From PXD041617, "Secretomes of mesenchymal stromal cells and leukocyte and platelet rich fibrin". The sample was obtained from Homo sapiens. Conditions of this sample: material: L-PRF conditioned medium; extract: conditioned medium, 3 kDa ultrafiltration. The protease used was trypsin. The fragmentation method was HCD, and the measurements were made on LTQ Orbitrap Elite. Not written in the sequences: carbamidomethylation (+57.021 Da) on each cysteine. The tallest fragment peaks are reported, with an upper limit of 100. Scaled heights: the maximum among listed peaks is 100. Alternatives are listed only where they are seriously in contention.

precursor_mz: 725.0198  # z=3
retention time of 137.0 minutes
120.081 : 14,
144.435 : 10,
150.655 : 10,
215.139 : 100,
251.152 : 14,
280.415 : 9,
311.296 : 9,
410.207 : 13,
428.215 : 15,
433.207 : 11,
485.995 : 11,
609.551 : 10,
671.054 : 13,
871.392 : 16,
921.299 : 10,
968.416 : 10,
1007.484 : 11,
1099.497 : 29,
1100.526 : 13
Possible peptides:
1. TLTIKESDWLGQSMFTCR, probability 60%
Observed mass: 2172.038 Da
Labelled peaks:
215.139 → b2
1099.497 → y9
120.081 → immonium F
968.416 → y8-18